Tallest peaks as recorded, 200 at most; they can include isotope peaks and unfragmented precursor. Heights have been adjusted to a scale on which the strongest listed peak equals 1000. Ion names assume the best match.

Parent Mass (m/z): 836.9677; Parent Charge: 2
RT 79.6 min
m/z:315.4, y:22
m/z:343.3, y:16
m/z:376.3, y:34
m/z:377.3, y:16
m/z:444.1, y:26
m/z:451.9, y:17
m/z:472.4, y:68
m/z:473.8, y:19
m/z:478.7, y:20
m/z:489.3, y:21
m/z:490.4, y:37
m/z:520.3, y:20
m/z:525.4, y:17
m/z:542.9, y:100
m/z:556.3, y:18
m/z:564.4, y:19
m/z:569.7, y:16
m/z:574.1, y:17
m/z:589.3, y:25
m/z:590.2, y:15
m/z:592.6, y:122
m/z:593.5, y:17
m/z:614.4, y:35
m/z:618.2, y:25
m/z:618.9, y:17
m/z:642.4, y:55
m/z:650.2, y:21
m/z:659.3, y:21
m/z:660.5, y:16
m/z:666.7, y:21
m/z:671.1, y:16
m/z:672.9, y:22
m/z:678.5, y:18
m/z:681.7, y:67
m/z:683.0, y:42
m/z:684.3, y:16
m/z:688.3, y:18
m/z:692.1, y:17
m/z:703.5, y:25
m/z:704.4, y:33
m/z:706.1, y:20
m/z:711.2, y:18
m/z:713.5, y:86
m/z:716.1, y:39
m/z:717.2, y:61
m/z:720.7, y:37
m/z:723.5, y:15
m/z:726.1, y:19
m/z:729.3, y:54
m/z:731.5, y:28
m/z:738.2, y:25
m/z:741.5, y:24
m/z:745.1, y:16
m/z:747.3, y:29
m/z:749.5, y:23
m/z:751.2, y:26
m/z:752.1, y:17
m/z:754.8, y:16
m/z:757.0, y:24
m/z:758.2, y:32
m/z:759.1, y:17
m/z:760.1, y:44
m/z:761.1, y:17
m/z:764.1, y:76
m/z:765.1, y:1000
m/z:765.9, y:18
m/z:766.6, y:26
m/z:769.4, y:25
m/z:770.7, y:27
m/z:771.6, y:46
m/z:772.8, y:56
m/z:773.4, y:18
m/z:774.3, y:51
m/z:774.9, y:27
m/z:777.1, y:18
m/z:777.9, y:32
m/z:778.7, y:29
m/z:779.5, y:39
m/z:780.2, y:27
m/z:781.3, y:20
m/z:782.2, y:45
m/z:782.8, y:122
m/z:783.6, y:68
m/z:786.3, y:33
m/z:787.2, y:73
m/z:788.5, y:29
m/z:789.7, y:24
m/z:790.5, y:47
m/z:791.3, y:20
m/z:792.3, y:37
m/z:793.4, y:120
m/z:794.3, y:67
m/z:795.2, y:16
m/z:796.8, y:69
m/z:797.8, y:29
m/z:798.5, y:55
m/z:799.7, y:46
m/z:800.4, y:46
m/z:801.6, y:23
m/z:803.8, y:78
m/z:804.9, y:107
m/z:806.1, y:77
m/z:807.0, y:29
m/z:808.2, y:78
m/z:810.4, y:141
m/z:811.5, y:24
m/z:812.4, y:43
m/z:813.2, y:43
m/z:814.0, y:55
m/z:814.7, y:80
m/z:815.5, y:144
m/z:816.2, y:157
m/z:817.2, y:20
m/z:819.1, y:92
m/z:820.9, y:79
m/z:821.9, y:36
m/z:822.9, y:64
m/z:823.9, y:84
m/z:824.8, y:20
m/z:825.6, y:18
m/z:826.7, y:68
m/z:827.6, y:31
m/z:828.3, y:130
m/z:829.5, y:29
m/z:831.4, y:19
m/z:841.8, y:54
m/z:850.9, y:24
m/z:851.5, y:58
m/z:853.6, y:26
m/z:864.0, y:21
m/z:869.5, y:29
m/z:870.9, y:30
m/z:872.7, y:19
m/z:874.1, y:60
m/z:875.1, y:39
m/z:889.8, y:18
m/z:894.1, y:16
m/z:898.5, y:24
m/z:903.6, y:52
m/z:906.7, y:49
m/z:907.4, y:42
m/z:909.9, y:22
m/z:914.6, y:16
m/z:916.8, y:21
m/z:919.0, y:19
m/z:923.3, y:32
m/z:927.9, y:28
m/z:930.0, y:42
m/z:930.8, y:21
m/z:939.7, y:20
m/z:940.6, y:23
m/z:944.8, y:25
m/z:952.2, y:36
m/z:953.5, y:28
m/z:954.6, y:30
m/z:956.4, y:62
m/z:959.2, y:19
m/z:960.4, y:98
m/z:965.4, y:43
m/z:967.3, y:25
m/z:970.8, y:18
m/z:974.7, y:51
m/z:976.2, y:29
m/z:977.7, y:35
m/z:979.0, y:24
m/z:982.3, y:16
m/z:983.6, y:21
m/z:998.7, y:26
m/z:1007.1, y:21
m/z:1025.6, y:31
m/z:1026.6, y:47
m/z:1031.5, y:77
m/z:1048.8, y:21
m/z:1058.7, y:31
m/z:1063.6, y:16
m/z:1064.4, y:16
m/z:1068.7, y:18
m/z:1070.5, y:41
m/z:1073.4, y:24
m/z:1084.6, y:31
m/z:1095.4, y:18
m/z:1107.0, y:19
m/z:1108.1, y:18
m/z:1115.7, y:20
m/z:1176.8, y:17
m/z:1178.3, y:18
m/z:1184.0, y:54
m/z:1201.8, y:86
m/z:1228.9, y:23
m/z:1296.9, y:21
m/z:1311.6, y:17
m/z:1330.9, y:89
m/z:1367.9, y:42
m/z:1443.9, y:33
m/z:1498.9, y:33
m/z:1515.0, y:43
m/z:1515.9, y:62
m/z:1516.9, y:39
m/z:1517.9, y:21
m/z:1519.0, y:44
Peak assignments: {"490.4": "y4+", "960.4": "y8+", "1031.5": "y9+ +A", "1201.8": "y10+ +K[Acetyl]", "1330.9": "y11+ +E", "642.4": "b3+ +[TMT6plex]-LEK[Acetyl]", "713.5": "b4+ +A", "1084.6": "b7+ +ENQ", "542.9": "b7++", "1296.9": "b9+ +VL", "1498.9": "b11+ +AM", "592.6": "b8++ or y10-H2O++", "828.3": "parent-H2O++"}
Best candidate: [TMT6plex]-LEK[Acetyl]AENQVLAMR (0.98)
Formula: C69[13C]4H126N19[15N]O22S
Calculated mass: 1671.9181 Da
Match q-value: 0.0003
Species: Homo sapiens
Observed mass: 1671.921 Da
Order not fixed by the main ion series: E5-Q7, A10-M11

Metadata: organism=Homo sapiens. Experimental condition: material: cells; health: high grade serous ovarian cancer; extract: acetyl-lysine peptide enrichment (acetylome); multiplexed conditions: cell line pairs (platinum-sensitive and resistant), carboplatin 8 h, 24 h or vehicle, plus bridge channel. Proteins were proteolysed with trypsin. Spectra were recorded on Orbitrap Fusion using CID fragmentation. Expect fragment mass errors of up to 0.5 m/z.